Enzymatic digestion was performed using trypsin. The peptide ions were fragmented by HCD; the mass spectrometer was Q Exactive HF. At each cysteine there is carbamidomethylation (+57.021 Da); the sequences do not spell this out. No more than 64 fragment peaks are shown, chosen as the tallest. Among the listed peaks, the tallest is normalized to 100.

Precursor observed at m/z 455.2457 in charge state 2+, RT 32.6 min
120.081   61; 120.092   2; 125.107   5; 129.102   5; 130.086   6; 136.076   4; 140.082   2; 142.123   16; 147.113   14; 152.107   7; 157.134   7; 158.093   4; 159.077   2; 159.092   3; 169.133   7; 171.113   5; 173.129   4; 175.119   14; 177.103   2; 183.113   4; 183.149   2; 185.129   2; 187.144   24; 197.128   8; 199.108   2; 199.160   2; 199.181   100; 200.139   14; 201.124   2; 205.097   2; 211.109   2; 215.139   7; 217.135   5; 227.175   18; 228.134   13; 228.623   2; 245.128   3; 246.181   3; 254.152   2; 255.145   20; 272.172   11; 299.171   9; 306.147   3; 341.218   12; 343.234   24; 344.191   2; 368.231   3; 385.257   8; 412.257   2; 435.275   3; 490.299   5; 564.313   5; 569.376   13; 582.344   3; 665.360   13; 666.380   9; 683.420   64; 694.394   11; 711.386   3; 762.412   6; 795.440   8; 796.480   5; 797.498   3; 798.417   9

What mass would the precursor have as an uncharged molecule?
Computed: 908.477 Da. Method: (m/z − 1.00728) × 2.

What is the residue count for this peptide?
Number of residues: 7.

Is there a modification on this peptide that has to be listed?
No, nothing to report.

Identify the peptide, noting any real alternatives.
FPTELFR
Estimated confidence: confident
Other possibilities: none

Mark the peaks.
m/z 120.081: F immonium
m/z 158.093: y1-NH3
m/z 175.119: y1
m/z 217.135: a2
m/z 245.128: b2
m/z 435.275: y3
m/z 564.313: y4
m/z 665.360: y5
m/z 762.412: y6

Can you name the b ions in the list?
b2.